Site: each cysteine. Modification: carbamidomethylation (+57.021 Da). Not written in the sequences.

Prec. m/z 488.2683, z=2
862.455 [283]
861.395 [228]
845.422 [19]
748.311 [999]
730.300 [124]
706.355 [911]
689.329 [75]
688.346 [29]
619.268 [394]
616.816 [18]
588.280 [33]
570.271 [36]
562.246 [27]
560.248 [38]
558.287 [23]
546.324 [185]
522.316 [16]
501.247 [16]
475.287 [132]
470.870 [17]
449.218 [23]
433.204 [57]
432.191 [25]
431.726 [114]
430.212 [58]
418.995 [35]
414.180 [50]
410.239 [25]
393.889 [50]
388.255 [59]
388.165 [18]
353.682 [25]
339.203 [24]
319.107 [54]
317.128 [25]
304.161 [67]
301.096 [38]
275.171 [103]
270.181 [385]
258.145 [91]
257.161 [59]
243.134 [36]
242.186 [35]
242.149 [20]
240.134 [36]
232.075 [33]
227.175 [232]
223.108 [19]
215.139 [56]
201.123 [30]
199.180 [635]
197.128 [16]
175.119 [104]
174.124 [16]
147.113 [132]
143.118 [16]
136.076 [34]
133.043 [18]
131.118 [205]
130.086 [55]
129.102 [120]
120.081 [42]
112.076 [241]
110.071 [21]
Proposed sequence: LK(+27.99)CASLQK - 90%
Modified residues: formylation on K2 | Chemical formula: C41H74N12O13S | Theoretical neutral mass: 974.5219 Da | Share of listed intensity explained: 40% | Bond coverage: 7 of 7 | Protein: Albumin (ALB, P02768)
Peaks accounted for:
129.10  y1-H2O
130.09  y1-NH3
133.04  C(cam) immonium
147.11  y1
242.19  a2
257.16  y2-H2O
258.15  y2-NH3
270.18  b2
275.17  y2
301.10  int CAS-H2O
319.11  int CAS
353.68  y6²⁺
388.17  int K(+27.99)CA
388.26  y3
430.21  b3
431.73  y7²⁺
432.19  int CASL
475.29  y4
501.25  b4
546.32  y5
570.27  b5-H2O
588.28  b5
688.35  y6-H2O
689.33  y6-NH3
706.36  y6
845.42  y7-NH3

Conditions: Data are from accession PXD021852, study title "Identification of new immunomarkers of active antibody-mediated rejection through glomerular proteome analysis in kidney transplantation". Species sampled: Homo sapiens. Sample details: material: laser-microdissected glomeruli from FFPE kidney allograft biopsy. Proteolysis: trypsin. Data acquired on Orbitrap Fusion Lumos.